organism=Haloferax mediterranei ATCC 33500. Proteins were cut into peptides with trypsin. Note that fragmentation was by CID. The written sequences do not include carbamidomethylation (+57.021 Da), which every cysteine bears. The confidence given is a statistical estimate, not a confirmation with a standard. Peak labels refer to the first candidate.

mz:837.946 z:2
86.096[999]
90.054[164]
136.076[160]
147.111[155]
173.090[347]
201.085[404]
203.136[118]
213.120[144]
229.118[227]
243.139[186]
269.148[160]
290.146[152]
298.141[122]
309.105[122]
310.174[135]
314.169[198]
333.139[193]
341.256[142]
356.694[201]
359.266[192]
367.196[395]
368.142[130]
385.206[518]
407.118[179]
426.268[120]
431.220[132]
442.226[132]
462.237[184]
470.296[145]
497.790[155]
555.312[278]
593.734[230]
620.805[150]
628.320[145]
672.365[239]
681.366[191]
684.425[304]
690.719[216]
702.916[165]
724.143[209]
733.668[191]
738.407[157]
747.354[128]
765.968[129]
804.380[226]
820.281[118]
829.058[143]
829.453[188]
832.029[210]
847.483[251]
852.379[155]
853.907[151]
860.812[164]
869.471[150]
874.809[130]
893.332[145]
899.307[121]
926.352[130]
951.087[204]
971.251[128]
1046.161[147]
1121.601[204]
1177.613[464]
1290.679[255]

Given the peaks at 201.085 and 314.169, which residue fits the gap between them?
The spacing comes out at 113.084. That corresponds to leucine or isoleucine (L/I), residue mass 113.084.

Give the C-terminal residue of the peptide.
The residue is lysine (K).

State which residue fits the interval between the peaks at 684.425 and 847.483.
Peak-to-peak difference 163.058; matches tyrosine (Y), residue mass 163.063.

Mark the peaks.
{"y1+ +K": 147.111, "y3+ +VL": 359.266, "y6+ +PLD": 684.425, "y7+ +Y": 847.483, "y11+": 1177.613, "y12+ +L": 1290.679, "y13++ +A": 681.366, "b2+ +EA": 201.085, "b3+ +L": 314.169, "b4+ +A": 385.206, "b6+ +LG": 555.312, "y13-H2O++": 672.365, "b4-H2O+": 367.196, "a2+": 173.090, "LD internal": 229.118, "imm. L/I": 86.096, "imm. Y": 136.076}

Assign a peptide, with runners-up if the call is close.
EALALGGSEYPLDVLK
Est. probability: 0.90

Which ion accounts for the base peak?
It is imm. L/I at m/z 86.096: the immonium ion of leucine or isoleucine.

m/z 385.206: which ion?
m/z: 385.206 | Ion: b4+ | Description: the first 4 residues (EALA), charge 1+

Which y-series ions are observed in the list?
y1, y3, y6, y7, y11, y12 and y13.